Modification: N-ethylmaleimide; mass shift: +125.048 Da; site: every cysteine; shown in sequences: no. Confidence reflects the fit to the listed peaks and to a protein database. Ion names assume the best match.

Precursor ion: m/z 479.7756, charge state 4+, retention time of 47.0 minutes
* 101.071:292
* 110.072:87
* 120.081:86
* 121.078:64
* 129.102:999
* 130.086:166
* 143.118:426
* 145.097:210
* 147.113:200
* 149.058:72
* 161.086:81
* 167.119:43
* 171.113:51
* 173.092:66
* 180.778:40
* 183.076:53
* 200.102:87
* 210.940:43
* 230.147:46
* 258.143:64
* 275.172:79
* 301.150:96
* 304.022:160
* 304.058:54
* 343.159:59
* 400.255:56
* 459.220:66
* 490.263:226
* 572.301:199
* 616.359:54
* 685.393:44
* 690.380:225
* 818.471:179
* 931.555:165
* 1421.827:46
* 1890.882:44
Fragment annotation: 147.113 [y1], 275.172 [y2], 490.263 [y4], 690.380 [y6], 818.471 [y7], 931.555 [y8], 616.359 [y11^2+], 230.147 [b2], 400.255 [b4], 258.143 [b5^2+], 572.301 [b6], 685.393 [b7], 129.102 [y1-H2O], 130.086 [y1-NH3], 301.150 [internal TAQ], 343.159 [internal GIDG], 101.071 [immonium Q]
First choice: TKGIDGLTAQLKSISQQK (prob. 0.99)
Elemental formula: C82H146N24O28
Mass error: -0.3 ppm
Intensity explained: 64%
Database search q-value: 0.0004
Protein match: Intermembrane phospholipid transport system binding protein MlaC (mlaC, P0ADV7)
Protein positions: 187-204
Organism: Escherichia coli

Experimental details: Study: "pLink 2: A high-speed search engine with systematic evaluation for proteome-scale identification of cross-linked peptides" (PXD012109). Source species: Escherichia coli. Recorded for this sample: material: periplasmic proteins; medium: M9 medium; mixed: unlabeled and 15N-labeled cells; fraction: 7. Enzymatic digestion was performed using trypsin. Run on Q Exactive, fragmented with HCD.